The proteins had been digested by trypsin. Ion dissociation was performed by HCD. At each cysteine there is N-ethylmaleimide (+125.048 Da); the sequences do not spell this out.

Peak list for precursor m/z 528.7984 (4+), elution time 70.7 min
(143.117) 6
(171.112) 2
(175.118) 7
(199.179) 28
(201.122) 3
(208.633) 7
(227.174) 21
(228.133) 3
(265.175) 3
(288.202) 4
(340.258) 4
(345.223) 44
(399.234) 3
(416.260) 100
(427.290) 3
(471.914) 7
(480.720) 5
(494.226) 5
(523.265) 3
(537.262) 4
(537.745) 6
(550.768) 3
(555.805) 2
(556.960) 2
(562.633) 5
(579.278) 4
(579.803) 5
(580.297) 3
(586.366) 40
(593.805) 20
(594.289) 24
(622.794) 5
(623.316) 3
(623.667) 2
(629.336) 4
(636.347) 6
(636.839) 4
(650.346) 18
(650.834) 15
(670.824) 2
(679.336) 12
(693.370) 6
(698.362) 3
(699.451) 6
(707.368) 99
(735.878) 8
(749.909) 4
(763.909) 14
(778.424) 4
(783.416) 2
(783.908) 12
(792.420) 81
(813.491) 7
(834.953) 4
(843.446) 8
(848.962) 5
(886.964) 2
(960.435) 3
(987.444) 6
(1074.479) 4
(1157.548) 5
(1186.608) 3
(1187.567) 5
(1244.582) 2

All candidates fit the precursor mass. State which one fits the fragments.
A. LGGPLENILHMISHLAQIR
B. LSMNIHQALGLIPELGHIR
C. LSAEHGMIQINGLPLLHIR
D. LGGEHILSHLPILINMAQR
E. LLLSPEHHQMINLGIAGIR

Answer: E
Matched b and y fragment ions: 7 for A, 3 for B, 3 for C, 3 for D and 24 for E.

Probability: 99%
Peaks accounted for: 175.118: y1; 288.202: y2; 345.223: y3; 416.260: y4; 208.633: y4^2+; 265.175: y5^2+; 586.366: y6; 699.451: y7; 813.491: y8; 843.446: y15^2+; 562.633: y15^3+; 886.964: y16^2+; 629.336: y17^3+; 227.174: b2; 340.258: b3; 427.290: b4; 1186.608: b10; 593.805: b10^2+; 650.346: b11^2+; 707.368: b12^2+; 471.914: b12^3+; 763.909: b13^2+; 792.420: b14^2+; 848.962: b15^2+; 399.234: y4-NH3; 698.362: b12-H2O^2+; 783.416: b14-H2O^2+; 783.908: b14-NH3^2+; 199.179: a2; 143.117: int(LG-CO); 171.112: int(LG); 201.122: int(LS); 228.133: int(IN)